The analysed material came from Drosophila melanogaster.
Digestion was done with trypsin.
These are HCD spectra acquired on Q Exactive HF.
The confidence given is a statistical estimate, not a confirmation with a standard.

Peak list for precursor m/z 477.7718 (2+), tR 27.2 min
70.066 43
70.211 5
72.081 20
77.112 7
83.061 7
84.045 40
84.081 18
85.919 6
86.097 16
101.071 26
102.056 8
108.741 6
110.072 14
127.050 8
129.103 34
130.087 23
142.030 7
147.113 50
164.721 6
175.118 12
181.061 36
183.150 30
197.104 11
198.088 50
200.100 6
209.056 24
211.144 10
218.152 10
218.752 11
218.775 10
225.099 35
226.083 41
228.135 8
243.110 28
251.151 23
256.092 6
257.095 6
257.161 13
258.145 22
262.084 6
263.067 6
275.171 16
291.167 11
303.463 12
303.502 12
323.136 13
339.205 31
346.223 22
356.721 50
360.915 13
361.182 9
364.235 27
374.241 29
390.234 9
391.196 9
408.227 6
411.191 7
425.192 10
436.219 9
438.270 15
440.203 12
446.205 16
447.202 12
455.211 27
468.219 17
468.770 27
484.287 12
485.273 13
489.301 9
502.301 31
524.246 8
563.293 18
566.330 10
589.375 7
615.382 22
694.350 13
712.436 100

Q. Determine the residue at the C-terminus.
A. K, that is, lysine.

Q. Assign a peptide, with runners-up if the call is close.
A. QNPIQVQK (very strong, 99%)

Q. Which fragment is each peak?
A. 147.11 y1; 275.17 y2; 374.24 y3; 502.30 y4; 615.38 y5; 712.44 y6; 356.72 y6(2+); 243.11 b2; 129.10 y1-H2O; 130.09 y1-NH3; 257.16 y2-H2O; 258.15 y2-NH3; 484.29 y4-H2O; 485.27 y4-NH3; 225.10 b2-H2O; 226.08 b2-NH3; 323.14 b3-NH3; 436.22 b4-NH3; 563.29 b5-H2O; 101.07 a1; 468.77 precursor-H2O(2+); 183.15 int. PI-CO; 211.14 int. PI; 228.14 int. QV; 339.21 int. PIQ; 438.27 int. PIQV; 566.33 int. PIQVQ; 70.07 imm(P); 72.08 imm(V); 84.05 imm(Q-NH3); 84.08 imm(K-NH3); 86.10 imm(L/I)

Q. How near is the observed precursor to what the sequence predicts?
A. Compared with the calculated m/z (477.7720), the error amounts to -0.4 ppm.

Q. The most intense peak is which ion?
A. At m/z 712.436: y6, corresponding to the last 6 residues (PIQVQK), charge 1+.